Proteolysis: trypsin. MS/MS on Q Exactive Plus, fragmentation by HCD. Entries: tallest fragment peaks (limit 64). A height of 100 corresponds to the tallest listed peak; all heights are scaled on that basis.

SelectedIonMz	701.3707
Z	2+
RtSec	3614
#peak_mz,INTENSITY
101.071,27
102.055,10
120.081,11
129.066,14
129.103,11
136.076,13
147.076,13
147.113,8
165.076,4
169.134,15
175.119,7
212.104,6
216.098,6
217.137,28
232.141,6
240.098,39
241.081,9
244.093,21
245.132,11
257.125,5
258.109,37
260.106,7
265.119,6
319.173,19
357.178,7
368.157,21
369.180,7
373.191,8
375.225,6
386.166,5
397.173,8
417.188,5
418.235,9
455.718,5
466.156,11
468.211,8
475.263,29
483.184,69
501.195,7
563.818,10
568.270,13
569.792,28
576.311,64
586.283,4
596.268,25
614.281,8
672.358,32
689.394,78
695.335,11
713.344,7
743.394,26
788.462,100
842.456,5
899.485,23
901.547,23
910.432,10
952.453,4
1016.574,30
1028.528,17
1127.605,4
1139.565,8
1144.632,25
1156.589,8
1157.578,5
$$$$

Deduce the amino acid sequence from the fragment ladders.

Neutral precursor mass: 1400.727 Da, from m/z 701.3707 at charge 2+.

y series | from C-terminus | start H2O + H+ (19.018):
y1 175.119: +156.101 = R
y2 232.141: +57.022 = G
y3 319.173: +87.032 = S
y(n) 475.263: +156.090 = a mass that would fit R, or G + V
y(n) 576.311: +101.048 = T
y(n) 689.394: +113.083 = L/I
y(n) 788.462: +99.068 = V
y(n) 901.547: +113.085 = L/I
y(n) 1016.574: +115.027 = D
y(n) 1144.632: +128.058 = Q
How far from the last y ion to MH+? 257.10 = a mass that would fit A + W, or C(+57.02) + P, or E + Q

b ladder (N-terminus first), start = proton (1.007):
b2 258.109: +257.102 = a mass that would fit A + W, or C(+57.02) + P, or E + Q
b3 386.166: +128.057 = Q
b4 501.195: +115.029 = D
b5 614.281: +113.086 = L/I
b6 713.344: +99.063 = V

That gives [gap 257.102]QDLVLT[gap 156.090]SGR; these steps do not settle the rest. Leu and Ile weigh the same, so both are written L.

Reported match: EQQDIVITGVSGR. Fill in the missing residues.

- EQ: calculated 257.101, observed 257.102
- GV: calculated 156.090, observed 156.090
Peptide mass: 1400.726 Da (calculated).

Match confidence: 0.99
Annotation: y1+ +R at 175.12, y2+ +G at 232.14, y3+ +S at 319.17, y5+ +GV at 475.26, y6+ +T at 576.31, y7+ +I at 689.39, y8+ +V at 788.46, y9+ +I at 901.55, y10+ +D at 1016.57, y11+ +Q at 1144.63, b2+ +EQ at 258.11, b3+ +Q at 386.17, b4+ +D at 501.20, b5+ +I at 614.28, b6+ +V at 713.34, y11-NH3+ at 1127.61, y11-H2O++ at 563.82, b2-H2O+ at 240.10, b2-NH3+ at 241.08, b3-H2O+ at 368.16, b4-H2O+ at 483.18, b5-H2O+ at 596.27, b6-H2O+ at 695.34, a1+ at 102.06, a5+ at 586.28, int QD-CO at 216.10, int QD at 244.09, int QQ at 257.13, int QDI at 357.18, immonium Q at 101.07